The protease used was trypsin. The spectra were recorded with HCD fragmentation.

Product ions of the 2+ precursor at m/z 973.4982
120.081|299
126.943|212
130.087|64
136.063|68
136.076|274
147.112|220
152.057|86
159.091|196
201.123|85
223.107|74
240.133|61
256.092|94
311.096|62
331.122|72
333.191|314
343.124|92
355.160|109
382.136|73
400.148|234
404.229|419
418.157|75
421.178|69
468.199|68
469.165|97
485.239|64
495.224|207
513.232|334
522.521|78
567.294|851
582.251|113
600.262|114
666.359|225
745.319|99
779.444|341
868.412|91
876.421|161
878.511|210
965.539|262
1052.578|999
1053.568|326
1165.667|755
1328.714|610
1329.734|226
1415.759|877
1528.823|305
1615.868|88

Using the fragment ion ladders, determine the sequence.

A neutral mass of 1944.982 Da follows from the precursor at m/z 973.4982 with charge 2+.

In the y series, reading runs from the C-terminus and begins at water plus a proton (19.018):
y1 147.112: +128.094 = K
y2 333.191: +186.079 = W
y3 404.229: +71.038 = A
y4 567.294: +163.065 = Y
y5 666.359: +99.065 = V
y6 779.444: +113.085 = L/I
y7 878.511: +99.067 = V
y8 965.539: +87.028 = S
y9 1052.578: +87.039 = S
y10 1165.667: +113.089 = L/I
y11 1328.714: +163.047 = Y
y12 1415.759: +87.045 = S
y13 1528.823: +113.064 = L/I
y14 1615.868: +87.045 = S
Gap from the last y ion to MH+: 330.12 = a gap, left open

Reading from the N-terminal end, the b series starts at a proton (1.007):
b? 331.122: +330.115 = a gap, left open
b? 418.157: +87.035 = S

Partial sequence: {330.115}SLSYLSSVLVYAWK. L stands for leucine or isoleucine, which have the same mass.

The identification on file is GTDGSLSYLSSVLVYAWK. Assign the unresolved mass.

GTDG weighs 330.118, for the gap of 330.115.
Peptide mass: 1944.983 Da (calculated).

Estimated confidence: 0.99
Annotated peaks: 130.087 is y1-NH3, 136.076 is imm. Y, 147.112 is y1, 159.091 is imm. W, 201.123 is int SL, 256.092 is b3-H2O, 331.122 is b4, 333.191 is y2, 400.148 is b5-H2O, 404.229 is y3, 418.157 is b5, 513.232 is b6-H2O, 567.294 is y4, 600.262 is b7-H2O, 666.359 is y5, 779.444 is y6, 876.421 is b9-H2O, 878.511 is y7, 965.539 is y8, 1052.578 is y9, 1165.667 is y10, 1328.714 is y11, 1415.759 is y12, 1528.823 is y13, 1615.868 is y14